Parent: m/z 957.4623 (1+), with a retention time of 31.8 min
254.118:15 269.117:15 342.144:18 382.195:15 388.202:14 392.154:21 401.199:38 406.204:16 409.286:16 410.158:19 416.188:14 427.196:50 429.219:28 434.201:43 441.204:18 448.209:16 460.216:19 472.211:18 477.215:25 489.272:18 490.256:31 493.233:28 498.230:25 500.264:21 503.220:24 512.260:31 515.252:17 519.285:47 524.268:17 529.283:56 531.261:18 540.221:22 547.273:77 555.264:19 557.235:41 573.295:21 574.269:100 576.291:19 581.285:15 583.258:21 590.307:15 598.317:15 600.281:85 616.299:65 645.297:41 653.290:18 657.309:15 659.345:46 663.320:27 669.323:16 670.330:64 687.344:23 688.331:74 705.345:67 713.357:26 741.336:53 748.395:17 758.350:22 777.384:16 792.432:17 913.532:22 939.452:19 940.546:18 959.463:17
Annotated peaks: y5 at 524.27, b4 at 434.20, b5 +L at 547.27, b7 +SA at 705.35, b4-H2O at 416.19, b5-H2O at 529.28, b6-H2O at 616.30, b7-H2O at 687.34, b7-NH3 at 688.33, a4 at 406.20, a5 at 519.29, precursor-H2O at 939.45
Plausible peptides:
1. GTQFLSAAY, 0.90
Modifications: none; Calculated mass: 956.4603 Da; Matched intensity: 27%; Backbone bonds with an ion: 3 of 8; From protein: Pre-mRNA-processing factor 17 (CDC40, O60508); Species: Homo sapiens; Precursor neutral mass: 956.455 Da; Order taken from the database: G1-F4, S6-A7, A8-Y9

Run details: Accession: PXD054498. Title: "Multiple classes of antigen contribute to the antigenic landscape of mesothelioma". Sample origin: Homo sapiens. Recorded for this sample: material: pleural effusion cells; clinical group: epithelioid malignant pleural mesothelioma; extract: HLA class I peptides (W6/32 immunoprecipitation). The experiment did not involve protease digestion of the sample. Mass spectrometer: Bruker Daltonics timsTOF series.